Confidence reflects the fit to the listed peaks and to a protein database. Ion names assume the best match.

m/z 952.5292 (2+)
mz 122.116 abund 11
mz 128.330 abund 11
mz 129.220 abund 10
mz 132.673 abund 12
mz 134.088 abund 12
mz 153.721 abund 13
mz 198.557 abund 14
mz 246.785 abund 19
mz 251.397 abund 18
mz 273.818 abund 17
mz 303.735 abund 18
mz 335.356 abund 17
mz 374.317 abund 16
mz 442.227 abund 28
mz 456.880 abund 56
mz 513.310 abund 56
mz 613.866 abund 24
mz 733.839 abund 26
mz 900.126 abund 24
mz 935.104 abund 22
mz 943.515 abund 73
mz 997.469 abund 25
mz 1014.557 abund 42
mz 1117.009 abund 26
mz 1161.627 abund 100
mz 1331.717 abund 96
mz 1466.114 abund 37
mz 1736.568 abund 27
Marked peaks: y4 at 513.310; y8 at 943.515; y9 +A at 1014.557; y10 +F at 1161.627; y12 +GL at 1331.717; b5-18 at 442.227
Assignment: TVTSAIGLFASTELPLQR (0.90)
Precursor error: +1.2 ppm | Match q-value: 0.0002 | Precursor neutral mass: 1903.044 Da | Order taken from the database: T1-I6, G7-L8, S11-L14, P15-R18

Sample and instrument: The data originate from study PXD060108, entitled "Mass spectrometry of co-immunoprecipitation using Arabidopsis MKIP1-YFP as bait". The sample was prepared from Arabidopsis thaliana. Experimental condition: strain: Col-0; extract: anti-YFP co-immunoprecipitate. Protease used: trypsin. Instrument for these spectra: Q Exactive. Peaks come from MaxQuant's processed lists, in which most multiply charged fragments are given as 1+.